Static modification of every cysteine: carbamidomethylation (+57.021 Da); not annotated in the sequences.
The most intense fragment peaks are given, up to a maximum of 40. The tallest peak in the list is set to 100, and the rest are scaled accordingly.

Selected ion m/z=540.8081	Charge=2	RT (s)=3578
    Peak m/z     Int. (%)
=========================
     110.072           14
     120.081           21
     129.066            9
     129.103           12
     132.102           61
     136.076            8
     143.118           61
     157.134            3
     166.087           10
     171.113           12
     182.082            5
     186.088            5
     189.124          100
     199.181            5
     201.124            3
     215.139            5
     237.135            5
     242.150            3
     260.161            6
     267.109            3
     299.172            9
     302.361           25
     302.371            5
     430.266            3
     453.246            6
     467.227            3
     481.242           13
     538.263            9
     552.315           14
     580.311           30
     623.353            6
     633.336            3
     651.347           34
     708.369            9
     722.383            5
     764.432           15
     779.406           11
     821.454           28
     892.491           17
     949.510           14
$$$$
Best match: LTEHVALGAGL (very high, 99%)
Elemental formula: C48H81N13O15; Theoretical neutral mass: 1079.5975 Da; Stretches of unproven order: L1-T2, E3-H4
Fragment ions:
immonium H	110.072
internal-GA	129.066
y1	132.102
y2-H2O	171.113
internal-GAG	186.088
y2	189.124
b2	215.139
internal-HV	237.135
y3-H2O	242.150
y3	260.161
internal-EH	267.109
y4-H2O	299.172
y5	430.266
a4	453.246
internal-TEHV	467.227
b4	481.242
a5	552.315
b5	580.311
a6	623.353
b6-H2O	633.336
b6	651.347
b7	764.432
b8	821.454
b9	892.491
b10	949.510

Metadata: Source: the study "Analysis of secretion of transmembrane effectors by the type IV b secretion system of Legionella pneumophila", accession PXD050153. Sampled organism(s): Legionella pneumophila. Cleaved with trypsin. These are HCD spectra acquired on Q Exactive.